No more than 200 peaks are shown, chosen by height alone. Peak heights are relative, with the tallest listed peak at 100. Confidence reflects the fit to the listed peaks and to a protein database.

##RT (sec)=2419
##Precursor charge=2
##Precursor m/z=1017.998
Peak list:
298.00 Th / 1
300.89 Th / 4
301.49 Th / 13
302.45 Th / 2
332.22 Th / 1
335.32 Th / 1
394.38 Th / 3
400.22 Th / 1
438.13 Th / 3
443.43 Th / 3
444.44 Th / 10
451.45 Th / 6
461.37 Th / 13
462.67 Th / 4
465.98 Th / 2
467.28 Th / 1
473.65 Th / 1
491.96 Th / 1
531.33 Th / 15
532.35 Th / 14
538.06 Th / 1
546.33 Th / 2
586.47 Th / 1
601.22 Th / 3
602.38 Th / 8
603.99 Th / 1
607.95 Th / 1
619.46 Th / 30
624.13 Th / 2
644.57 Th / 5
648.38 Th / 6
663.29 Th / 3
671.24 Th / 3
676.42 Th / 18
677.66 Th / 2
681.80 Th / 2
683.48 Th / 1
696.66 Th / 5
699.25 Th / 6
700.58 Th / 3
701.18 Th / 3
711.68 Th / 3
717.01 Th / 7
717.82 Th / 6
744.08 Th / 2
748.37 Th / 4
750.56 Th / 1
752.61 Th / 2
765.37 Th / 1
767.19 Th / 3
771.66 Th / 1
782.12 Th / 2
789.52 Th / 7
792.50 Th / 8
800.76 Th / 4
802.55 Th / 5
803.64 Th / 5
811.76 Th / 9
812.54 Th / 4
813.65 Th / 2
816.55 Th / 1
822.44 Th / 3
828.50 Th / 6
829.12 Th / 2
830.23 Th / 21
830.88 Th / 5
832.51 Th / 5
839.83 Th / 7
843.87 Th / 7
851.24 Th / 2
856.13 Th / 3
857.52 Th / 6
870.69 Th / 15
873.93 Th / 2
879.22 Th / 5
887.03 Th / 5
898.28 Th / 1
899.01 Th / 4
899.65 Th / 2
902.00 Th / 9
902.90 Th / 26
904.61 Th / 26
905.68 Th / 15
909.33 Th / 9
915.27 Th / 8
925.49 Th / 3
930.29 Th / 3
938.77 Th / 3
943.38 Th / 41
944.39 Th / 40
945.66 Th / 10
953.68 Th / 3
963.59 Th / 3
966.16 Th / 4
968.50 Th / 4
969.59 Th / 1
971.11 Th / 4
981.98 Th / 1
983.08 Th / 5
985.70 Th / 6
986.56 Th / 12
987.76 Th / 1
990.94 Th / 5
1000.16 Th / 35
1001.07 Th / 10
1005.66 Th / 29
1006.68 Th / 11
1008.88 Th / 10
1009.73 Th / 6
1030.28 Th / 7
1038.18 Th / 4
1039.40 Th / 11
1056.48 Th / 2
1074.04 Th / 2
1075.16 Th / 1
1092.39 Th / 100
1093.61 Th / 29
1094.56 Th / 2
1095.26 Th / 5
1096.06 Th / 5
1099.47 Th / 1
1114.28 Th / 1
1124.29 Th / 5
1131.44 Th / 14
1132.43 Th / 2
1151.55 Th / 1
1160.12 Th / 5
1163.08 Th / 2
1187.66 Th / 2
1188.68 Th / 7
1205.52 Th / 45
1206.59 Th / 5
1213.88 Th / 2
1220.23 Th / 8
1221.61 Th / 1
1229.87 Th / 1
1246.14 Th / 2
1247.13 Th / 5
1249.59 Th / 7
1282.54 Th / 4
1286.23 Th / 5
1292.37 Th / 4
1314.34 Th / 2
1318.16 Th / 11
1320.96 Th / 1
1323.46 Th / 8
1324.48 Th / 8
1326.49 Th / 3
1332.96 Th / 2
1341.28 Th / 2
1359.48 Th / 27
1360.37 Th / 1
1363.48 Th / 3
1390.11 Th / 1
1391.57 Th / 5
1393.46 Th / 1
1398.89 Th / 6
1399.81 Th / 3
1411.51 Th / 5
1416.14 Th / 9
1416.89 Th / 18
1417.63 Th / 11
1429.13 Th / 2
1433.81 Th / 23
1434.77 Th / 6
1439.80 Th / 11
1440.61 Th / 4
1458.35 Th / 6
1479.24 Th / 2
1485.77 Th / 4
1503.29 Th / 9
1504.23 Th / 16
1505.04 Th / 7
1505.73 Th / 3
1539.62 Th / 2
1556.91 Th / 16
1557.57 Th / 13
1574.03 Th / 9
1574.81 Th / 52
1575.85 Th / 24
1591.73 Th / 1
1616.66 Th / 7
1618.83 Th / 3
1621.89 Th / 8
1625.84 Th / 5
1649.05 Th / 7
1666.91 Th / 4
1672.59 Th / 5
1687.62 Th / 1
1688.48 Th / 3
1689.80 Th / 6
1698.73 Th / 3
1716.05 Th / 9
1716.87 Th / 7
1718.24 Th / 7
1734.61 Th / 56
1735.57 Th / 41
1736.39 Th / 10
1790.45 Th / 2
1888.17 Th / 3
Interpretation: M[Oxidation]AQAIADILSTDLGSAC[Carbamidomethyl]PGK
Certainty: high, 99%
Mods: oxidation on M1 and carbamidomethylation on C17
Monoisotopic mass: 2033.9762 Da
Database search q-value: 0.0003
Order taken from the database: M1-A2, Q3-I5, D7-I8, S15-A16, P18-K20
Annotation: 461.37 is y4, 531.33 is b5, 602.38 is b6, 619.46 is y6, 676.42 is y7, 699.25 is b7-H2O, 789.52 is y8, 802.55 is a8, 830.23 is b8, 904.61 is y9, 905.68 is y9 iso1, 909.33 is y18++, 925.49 is b9-H2O, 943.38 is b9, 1005.66 is y10, 1006.68 is y10 iso1, 1008.88 is precursor-H2O++, 1092.39 is y11, 1131.44 is b11, 1132.43 is b11 iso1, 1188.68 is y12-NH3, 1205.52 is y12, 1206.59 is y12 iso1, 1359.48 is b13, 1360.37 is b13 iso1, 1416.89 is b14, 1433.81 is y14, 1434.77 is y14 iso1, 1485.77 is b15-H2O, 1556.91 is b16-H2O, 1574.81 is b16, 1575.85 is b16 iso1, 1734.61 is b17, 1735.57 is b17 iso1

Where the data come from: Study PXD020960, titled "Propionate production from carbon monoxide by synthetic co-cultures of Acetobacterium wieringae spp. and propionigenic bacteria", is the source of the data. Species in the dataset: Acetobacterium wieringae and Anaerotignum neopropionicum DSM 3847. The sample: strain: Acetobacterium wieringae strain JM + Anaerotignum neopropionicum DSM 3847; material: cell pellet; treatment: carbon monoxide with 20 mM acetate; medium: basal medium with 1 mM formate, 0.1 g/L yeast extract, 20 mM acetate, CO/N2/CO2 (50:30:20) headspace; time: day 4; extract: SDS lysate, in-gel trypsin digest; fraction: gel slice 1. Protein digestion was performed with trypsin. The measurements used LTQ Orbitrap as the mass spectrometer and CID for fragmentation. Fragments were measured at unit resolution, so match them within 0.5 m/z.